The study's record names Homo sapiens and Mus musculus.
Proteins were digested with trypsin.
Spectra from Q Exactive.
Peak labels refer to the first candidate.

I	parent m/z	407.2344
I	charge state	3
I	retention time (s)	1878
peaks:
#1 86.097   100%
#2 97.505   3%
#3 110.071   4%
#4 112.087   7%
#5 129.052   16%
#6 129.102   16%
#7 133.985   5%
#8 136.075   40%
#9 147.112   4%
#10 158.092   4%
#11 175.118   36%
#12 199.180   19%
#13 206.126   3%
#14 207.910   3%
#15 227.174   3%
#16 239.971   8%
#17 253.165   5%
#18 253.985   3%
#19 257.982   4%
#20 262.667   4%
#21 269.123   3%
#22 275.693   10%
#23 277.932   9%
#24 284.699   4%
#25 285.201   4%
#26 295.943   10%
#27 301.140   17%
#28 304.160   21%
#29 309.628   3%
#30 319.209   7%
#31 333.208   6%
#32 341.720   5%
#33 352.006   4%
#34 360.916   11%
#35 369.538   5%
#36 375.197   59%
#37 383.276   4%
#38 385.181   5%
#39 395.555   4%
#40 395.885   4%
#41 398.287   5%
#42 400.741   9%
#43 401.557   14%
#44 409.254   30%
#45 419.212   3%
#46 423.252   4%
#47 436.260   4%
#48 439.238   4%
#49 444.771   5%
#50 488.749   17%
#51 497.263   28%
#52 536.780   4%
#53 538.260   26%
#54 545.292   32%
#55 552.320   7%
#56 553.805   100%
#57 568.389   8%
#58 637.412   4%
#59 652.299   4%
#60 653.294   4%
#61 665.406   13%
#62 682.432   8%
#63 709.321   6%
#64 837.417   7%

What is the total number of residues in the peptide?
10 residues.

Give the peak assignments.
y1 (175.118); y2 (304.160); y3 (375.197); y4 (538.260); y5 (652.299); y6 (709.321); y7 (837.417); y7²⁺ (419.212); y8²⁺ (497.263); y9²⁺ (553.805); y9³⁺ (369.538); b2 (227.174); b3 (383.276); b5 (568.389); b5²⁺ (284.699); b6 (682.432); b6²⁺ (341.720); b7²⁺ (423.252); y1-NH3 (158.092); y8-NH3²⁺ (488.749); y9-NH3²⁺ (545.292); b5-H2O²⁺ (275.693); b6-NH3 (665.406); b6-NH3²⁺ (333.208); a2 (199.180); prec-NH3³⁺ (401.557); int. RK (285.201); int. LRK (398.287); Imm-L/I (86.097); Imm-R-NH3 (112.087); Imm-Y (136.075)

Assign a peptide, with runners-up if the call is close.
LLRKGNYAER
How sure: confident, 99%